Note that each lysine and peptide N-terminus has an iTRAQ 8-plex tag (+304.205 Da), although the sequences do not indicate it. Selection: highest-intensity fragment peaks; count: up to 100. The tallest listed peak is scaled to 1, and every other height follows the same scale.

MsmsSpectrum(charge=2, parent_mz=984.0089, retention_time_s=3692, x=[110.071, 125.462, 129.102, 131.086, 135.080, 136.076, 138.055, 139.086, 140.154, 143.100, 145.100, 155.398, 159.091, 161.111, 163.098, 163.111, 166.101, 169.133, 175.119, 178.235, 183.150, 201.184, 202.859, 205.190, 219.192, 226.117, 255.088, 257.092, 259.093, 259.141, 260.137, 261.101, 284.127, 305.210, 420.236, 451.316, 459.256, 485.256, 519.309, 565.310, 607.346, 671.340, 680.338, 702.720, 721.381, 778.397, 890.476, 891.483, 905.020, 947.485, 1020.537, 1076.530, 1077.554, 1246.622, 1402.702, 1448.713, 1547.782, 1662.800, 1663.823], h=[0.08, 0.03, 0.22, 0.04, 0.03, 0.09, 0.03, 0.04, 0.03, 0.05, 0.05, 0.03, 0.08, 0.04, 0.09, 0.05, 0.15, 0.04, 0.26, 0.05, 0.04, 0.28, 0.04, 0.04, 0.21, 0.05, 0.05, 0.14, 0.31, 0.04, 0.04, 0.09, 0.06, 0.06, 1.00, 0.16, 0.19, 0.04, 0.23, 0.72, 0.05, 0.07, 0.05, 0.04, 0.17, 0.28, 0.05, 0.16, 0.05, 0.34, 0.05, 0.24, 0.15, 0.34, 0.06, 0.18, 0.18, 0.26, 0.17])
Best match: DVW(ox)GIEGPIDAAFTR
Est. probability: 0.90
Formula: C82[13C]7H135N22[15N]O27
Calculated mass: 1966.0103 Da
Precursor mass error: -3.6 ppm
Share of listed intensity explained: 57%
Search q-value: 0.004
Protein: Vitronectin (VTN, Q3ZBS7)
Residues: 194-208
Measured neutral mass: 1966.003 Da
Order not shown by the fragments: P8-I9, A11-T14
Peak labels:
| m/z | ion |
|---|---|
| 175.119 | y1 |
| 565.310 | y5 |
| 680.338 | y6 |
| 890.476 | y8 |
| 947.485 | y9 |
| 1076.530 | y10 |
| 1246.622 | y12 |
| 1448.713 | y13 |
| 1547.782 | y14 |
| 420.236 | b1 |
| 519.309 | b2 |
| 721.381 | b3 |
| 778.397 | b4 |
| 891.483 | b5 |
| 1020.537 | b6 |
| 1077.554 | b7 |
| 1402.702 | b10 |
| 259.141 | y2-NH3 |
| 159.091 | W immonium |
| 305.210 | intact tag |

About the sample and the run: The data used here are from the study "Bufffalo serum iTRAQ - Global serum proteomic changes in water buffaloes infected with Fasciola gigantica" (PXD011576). Taxonomy: Bos taurus. The study examines how infection with the liver fluke Fasciola gigantica changes the serum proteome of water buffaloes, in search of diagnostic biomarkers. Infected and mock-infected buffaloes were sampled at 3, 42 and 70 days post-infection, and pooled serum samples were compared by iTRAQ 8-plex labelling. Selected proteins were then validated by PRM. Serum depleted of abundant proteins (ProteoMiner), trypsin digested, iTRAQ 8-plex labelled, pooled, high-pH reversed-phase fractionated; nanoLC C18 on Orbitrap Fusion Lumos, positive DDA. Sample details: material: serum; extract: abundant protein depletion (ProteoMiner), tryptic peptides. Digestion was done with trypsin. Frag. method: HCD.